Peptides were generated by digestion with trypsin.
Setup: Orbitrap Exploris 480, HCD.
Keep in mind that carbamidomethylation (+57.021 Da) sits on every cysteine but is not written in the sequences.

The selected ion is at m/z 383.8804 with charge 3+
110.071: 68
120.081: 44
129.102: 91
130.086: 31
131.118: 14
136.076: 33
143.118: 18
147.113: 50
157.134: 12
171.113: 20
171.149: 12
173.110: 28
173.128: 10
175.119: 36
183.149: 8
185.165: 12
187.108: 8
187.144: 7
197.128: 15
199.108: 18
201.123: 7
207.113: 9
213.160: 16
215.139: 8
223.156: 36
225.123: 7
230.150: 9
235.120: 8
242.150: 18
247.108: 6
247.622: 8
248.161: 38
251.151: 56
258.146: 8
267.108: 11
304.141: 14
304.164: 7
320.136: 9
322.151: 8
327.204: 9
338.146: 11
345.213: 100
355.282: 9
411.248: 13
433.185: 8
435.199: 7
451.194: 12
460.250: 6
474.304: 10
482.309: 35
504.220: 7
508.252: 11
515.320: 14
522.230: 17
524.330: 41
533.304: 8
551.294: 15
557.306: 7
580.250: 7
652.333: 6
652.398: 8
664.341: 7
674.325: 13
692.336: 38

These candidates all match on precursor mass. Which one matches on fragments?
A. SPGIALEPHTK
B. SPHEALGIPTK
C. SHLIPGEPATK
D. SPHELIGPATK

B, peptide SPHEALGIPTK. How many b and y ions does each candidate match? 2 for A, 9 for B, 2 for C and 4 for D.

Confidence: very strong, 99%
What each peak is: 147.113: y1, 248.161: y2, 345.213: y3, 173.110: y3²⁺, 515.320: y5, 322.151: b3, 451.194: b4, 522.230: b5, 692.336: b7, 129.102: y1-H2O, 130.086: y1-NH3, 230.150: y2-H2O, 327.204: y3-H2O, 304.141: b3-H2O, 433.185: b4-H2O, 504.220: b5-H2O, 674.325: b7-H2O, 664.341: a7, 242.150: int. ALG, 320.136: int. HEA-H2O, 338.146: int. HEA, 435.199: int. PHEA, 110.071: Imm-H